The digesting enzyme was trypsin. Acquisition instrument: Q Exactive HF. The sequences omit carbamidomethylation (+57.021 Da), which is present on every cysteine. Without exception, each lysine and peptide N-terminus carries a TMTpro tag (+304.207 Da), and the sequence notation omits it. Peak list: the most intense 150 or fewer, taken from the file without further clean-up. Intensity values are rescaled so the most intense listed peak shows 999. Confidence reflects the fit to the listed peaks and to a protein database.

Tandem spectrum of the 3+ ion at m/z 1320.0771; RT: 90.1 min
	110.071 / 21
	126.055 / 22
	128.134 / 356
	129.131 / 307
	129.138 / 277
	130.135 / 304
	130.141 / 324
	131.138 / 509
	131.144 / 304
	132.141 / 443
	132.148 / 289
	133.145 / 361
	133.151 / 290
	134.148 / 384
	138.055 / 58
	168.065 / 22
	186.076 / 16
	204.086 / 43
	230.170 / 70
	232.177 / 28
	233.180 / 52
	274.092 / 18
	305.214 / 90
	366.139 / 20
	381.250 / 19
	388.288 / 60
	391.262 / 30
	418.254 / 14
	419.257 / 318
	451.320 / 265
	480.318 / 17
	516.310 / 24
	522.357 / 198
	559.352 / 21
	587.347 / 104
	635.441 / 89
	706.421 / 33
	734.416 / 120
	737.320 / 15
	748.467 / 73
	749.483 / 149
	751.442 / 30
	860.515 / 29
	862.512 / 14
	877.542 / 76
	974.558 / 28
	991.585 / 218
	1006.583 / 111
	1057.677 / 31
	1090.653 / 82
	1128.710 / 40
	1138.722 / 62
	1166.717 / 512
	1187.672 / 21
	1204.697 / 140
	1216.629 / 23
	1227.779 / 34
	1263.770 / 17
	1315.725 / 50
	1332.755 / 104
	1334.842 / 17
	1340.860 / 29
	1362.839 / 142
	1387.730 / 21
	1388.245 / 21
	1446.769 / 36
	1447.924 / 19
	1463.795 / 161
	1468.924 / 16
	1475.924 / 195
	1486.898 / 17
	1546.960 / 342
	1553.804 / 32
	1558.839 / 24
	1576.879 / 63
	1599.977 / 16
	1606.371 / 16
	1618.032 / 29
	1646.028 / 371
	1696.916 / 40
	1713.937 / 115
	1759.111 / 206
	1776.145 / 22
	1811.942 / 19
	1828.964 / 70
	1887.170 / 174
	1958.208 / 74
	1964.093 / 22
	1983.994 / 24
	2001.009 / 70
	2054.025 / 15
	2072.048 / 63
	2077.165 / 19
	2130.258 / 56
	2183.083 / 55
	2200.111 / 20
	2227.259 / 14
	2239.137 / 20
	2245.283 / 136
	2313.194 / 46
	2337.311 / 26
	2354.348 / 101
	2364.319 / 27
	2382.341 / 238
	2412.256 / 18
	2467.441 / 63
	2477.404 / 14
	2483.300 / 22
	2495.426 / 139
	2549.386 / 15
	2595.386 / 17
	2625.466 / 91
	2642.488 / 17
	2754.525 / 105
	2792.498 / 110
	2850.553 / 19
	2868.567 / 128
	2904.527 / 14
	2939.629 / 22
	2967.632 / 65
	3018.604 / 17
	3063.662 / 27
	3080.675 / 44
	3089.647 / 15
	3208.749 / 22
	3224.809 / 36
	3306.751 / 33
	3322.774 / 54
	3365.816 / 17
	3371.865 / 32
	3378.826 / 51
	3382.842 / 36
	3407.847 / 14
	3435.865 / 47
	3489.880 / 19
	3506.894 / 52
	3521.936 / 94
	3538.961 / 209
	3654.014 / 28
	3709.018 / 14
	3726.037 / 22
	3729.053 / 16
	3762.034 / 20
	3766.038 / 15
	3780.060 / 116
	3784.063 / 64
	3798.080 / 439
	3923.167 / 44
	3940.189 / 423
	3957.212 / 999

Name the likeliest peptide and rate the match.
NPAFKPVLAVIQAGDDHLMQNVNQNLAK
Est. probability: 99%

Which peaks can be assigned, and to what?
110.071: immonium H | 128.134: reporter | 129.131: reporter | 129.138: reporter | 130.135: reporter | 130.141: reporter | 131.138: reporter | 131.144: reporter | 132.141: reporter | 132.148: reporter | 133.145: reporter | 133.151: reporter | 134.148: reporter | 305.214: intact tag | 381.250: int. PVLA | 391.262: a1 | 419.257: b1 | 451.320: y1 | 480.318: int. PVLAV | 516.310: b2 | 522.357: y2 | 559.352: a3 | 587.347: b3 | 635.441: y3 | 706.421: a4 | 734.416: b4 | 748.467: int. PAFK | 749.483: y4 | 860.515: y5-NH3 | 877.542: y5 | 974.558: y6-NH3 | 991.585: y6 | 1090.653: y7 | 1138.722: a5 | 1166.717: b5 | 1187.672: y8-NH3 | 1204.697: y8 | 1263.770: b6 | 1315.725: y9-NH3 | 1332.755: y9 | 1334.842: a7 | 1362.839: b7 | 1446.769: y10-NH3 | 1447.924: a8 | 1463.795: y10 | 1475.924: b8 | 1546.960: b9 | 1576.879: y11 | 1618.032: a10 | 1646.028: b10 | 1696.916: y12-NH3 | 1713.937: y12 | 1759.111: b11 | 1811.942: y13-NH3 | 1828.964: y13 | 1887.170: b12 | 1958.208: b13 | 1983.994: y15-NH3 | 2001.009: y15 | 2054.025: y16-H2O | 2072.048: y16 | 2130.258: b15 | 2183.083: y17-NH3 | 2200.111: y17 | 2227.259: b16-H2O | 2245.283: b16 | 2313.194: y18 | 2354.348: a17 | 2364.319: b17-H2O | 2382.341: b17 | 2412.256: y19 | 2467.441: a18 | 2477.404: b18-H2O | 2483.300: y20 | 2495.426: b18 | 2754.525: b20 | 2792.498: y23 | 2850.553: b21-H2O | 2868.567: b21 | 2939.629: a22 | 2967.632: b22 | 3063.662: b23-H2O | 3224.809: y24 | 3306.751: b25-NH3 | 3371.865: y25 | 3489.880: b27-H2O | 3521.936: y27-H2O